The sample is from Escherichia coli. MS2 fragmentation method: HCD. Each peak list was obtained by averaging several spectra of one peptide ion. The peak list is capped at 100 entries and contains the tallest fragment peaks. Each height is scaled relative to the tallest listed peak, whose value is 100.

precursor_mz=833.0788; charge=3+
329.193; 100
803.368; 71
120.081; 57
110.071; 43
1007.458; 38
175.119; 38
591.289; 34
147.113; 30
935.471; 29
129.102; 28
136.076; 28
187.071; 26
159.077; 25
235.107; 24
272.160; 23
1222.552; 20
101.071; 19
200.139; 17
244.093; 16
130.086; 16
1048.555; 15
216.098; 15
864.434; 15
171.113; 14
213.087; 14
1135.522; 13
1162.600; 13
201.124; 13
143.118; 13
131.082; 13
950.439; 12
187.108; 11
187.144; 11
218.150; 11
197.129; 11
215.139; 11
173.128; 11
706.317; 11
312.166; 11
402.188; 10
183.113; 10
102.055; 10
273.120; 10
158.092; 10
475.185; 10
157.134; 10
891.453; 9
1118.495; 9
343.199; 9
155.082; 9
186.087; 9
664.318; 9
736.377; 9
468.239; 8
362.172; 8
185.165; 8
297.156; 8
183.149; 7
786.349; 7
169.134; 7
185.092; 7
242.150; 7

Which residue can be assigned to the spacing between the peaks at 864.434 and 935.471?
The two peaks differ by 71.037; this matches alanine (A), residue mass 71.037.

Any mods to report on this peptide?
No, none.

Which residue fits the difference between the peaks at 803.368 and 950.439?
The two peaks differ by 147.071; this matches phenylalanine (F), residue mass 147.068.

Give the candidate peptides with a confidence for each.
SALAQQHQAINLSQGFPDFDGPR (almost certain, 98%)

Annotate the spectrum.
Imm-Q = 101.07, Imm-H = 110.07, Imm-F = 120.08, a2 = 131.08, int(GP) = 155.08, y1-NH3 = 158.09, b2 = 159.08, int(LS-CO) = 173.13, y1 = 175.12, int(LS-H2O) = 183.11, int(PD-CO) = 185.09, int(QG) = 186.09, int(LS) = 201.12, int(PD) = 213.09, int(SQ) = 216.10, b3 = 272.16, int(SQG) = 273.12, y3-NH3 = 312.17, y3 = 329.19, b4 = 343.20, y7(2+) = 402.19, b9(2+) = 468.24, int(PDFD) = 475.19, y5 = 591.29, y6 = 706.32, b7 = 736.38, y7-NH3 = 786.35, y7 = 803.37, b8 = 864.43, b9 = 935.47, y8 = 950.44, y9 = 1007.46, b10 = 1048.56, y10-NH3 = 1118.50, y10 = 1135.52, b11 = 1162.60, y11 = 1222.55

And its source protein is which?
Methionine aminotransferase (ybdL, P77806), residues 24 to 46.